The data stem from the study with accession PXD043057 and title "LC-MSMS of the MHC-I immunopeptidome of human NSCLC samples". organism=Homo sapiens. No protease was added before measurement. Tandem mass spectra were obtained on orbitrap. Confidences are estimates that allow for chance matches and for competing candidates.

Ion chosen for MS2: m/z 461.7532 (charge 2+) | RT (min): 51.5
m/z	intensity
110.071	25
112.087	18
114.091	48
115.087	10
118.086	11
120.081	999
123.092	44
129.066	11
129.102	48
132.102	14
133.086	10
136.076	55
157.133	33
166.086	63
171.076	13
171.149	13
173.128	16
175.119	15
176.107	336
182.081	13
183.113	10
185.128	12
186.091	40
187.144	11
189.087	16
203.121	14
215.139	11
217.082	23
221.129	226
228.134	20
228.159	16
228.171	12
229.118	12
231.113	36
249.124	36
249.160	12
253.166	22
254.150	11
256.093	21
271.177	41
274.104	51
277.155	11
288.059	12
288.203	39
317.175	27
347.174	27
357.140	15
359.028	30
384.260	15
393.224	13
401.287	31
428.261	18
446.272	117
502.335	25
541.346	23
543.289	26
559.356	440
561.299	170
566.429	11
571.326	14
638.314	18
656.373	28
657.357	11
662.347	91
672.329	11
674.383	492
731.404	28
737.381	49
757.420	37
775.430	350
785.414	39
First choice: FTDGTIRL, 99%
PTMs: none; Elemental formula: C41H67N11O13; Theoretical neutral mass: 921.4920 Da; Matched intensity: 66%; Source protein: Nectin-1 (NECTIN1, Q15223); Residues: 104-111; Organism: Homo sapiens; Measured neutral mass: 921.492 Da; Residues whose order the peaks leave open: none
Annotated peaks: y1 = 132.102, y2 = 288.203, y3 = 401.287, y4 = 502.335, y5 = 559.356, y6 = 674.383, y7 = 775.430, b2 = 249.124, y1-H2O = 114.091, y2-NH3 = 271.177, y3-NH3 = 384.260, y5-H2O = 541.346, y6-H2O = 656.373, y6-NH3 = 657.357, y7-H2O = 757.420, b2-H2O = 231.113, a2 = 221.129, TI-CO internal = 187.144, TD-CO internal = 189.087, TI internal = 215.139, TD internal = 217.082, TDG-H2O internal = 256.093, TDG internal = 274.104, GTIR internal = 428.261, immonium R-NH3 = 112.087, immonium F = 120.081